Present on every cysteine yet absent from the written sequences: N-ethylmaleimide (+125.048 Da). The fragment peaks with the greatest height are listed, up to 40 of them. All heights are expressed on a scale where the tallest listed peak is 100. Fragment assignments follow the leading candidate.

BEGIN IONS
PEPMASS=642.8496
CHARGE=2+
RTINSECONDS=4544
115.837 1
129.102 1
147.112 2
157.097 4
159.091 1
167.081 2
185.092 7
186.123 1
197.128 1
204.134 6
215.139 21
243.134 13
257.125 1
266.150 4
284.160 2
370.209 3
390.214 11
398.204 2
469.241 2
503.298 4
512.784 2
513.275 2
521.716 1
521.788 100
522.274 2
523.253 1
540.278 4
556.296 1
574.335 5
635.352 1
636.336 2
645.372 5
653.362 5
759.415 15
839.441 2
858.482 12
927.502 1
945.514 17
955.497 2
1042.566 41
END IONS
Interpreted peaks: [(147.11, "y1"), (204.13, "y2"), (390.21, "y3"), (503.30, "y4"), (574.34, "y5"), (645.37, "y6"), (759.42, "y7"), (858.48, "y8"), (945.51, "y9"), (1042.57, "y10"), (521.79, "y10^2"), (243.13, "b2"), (129.10, "y1-18"), (186.12, "y2-18"), (927.50, "y9-18"), (512.78, "y10-18^2"), (513.28, "y10-17^2"), (215.14, "a2"), (157.10, "internal-PS-28"), (167.08, "internal-PS-18"), (185.09, "internal-PS"), (257.13, "internal-NAA"), (266.15, "internal-PSV-18"), (284.16, "internal-PSV"), (370.21, "internal-NAAI"), (398.20, "internal-PSVN"), (469.24, "internal-PSVNA"), (540.28, "internal-PSVNAA"), (159.09, "W immonium")]
Putative IDs:
* LEPSVNAAIWGK (confidence 99%)
Modified residues: none; Chemical formula: C59H93N15O17; Mass error: -2.1 ppm; Cleavages seen: 10 of 11; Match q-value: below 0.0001; Precursor neutral mass: 1283.685 Da; Peptide ends: one end was not made by the enzyme

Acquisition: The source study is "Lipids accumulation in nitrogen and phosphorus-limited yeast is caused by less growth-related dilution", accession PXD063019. The study's record names Yarrowia lipolytica and Rhodotorula toruloides. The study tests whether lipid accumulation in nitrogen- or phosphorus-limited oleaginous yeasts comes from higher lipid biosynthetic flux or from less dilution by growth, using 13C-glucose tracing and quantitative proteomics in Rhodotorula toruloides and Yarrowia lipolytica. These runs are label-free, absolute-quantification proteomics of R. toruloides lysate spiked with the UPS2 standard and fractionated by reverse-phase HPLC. The sample: strain: IFO0880; material: cells; method: label-free data-dependent acquisition, Orbitrap Fusion Lumos. Digestion: trypsin. Precursors were fragmented using HCD.